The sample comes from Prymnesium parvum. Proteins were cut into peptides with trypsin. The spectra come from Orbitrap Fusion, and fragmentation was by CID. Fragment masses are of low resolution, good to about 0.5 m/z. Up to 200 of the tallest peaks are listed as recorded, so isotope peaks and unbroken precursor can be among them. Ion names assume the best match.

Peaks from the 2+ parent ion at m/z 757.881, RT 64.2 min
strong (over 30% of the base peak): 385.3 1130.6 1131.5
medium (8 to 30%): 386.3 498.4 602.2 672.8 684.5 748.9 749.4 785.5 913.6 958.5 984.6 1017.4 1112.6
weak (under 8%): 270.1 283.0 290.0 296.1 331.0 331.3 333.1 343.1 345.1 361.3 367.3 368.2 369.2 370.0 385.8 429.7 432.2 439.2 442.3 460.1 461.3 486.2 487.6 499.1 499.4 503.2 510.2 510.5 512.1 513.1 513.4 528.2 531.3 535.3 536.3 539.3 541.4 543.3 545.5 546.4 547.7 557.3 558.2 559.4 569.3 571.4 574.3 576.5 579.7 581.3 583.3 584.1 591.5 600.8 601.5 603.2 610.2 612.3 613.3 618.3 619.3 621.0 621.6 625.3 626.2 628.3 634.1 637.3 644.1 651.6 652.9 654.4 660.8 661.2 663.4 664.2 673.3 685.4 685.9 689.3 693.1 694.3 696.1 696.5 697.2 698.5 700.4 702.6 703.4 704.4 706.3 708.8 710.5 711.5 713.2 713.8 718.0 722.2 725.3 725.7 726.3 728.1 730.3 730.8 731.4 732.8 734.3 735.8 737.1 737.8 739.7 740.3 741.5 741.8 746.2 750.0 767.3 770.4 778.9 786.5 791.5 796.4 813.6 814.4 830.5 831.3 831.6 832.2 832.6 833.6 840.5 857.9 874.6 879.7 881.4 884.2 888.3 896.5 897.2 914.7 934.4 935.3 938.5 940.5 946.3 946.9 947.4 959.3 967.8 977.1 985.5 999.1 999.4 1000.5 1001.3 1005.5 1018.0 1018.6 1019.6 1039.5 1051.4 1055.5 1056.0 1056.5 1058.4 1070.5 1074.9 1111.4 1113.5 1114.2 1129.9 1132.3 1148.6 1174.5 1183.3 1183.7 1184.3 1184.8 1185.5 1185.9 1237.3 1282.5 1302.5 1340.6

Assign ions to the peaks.
- 385.3: y3
- 498.4: y4
- 569.3: y5
- 684.5: y6
- 785.5: y7
- 913.6: y8
- 984.6: y9
- 672.8: y12 2+
- 531.3: b5
- 602.2: b6
- 730.3: b7
- 831.3: b8
- 946.3: b9
- 1017.4: b10
- 1130.6: b11
- 368.2: y3-NH3
- 713.2: b7-NH3
- 1112.6: b11-H2O
- 432.2: a4
- 574.3: a6
- 748.9: parent-H2O 2+
- 603.2: b6 iso1
- 685.4: y6 iso1
- 786.5: y7 iso1
- 914.7: y8 iso1
- 985.5: y9 iso1
- 1131.5: b11 iso1

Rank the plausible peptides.
#1 AVC(cam)EAAQTDALPLR (99%)

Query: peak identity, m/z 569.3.
m/z: 569.3 | Ion: y5 | Description: the last 5 residues (ALPLR), charge 1+

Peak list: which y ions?
y3, y4, y5, y6, y7, y8, y9 and y12.

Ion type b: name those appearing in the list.
b5, b6, b7, b8, b9, b10 and b11.

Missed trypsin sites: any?
There are none.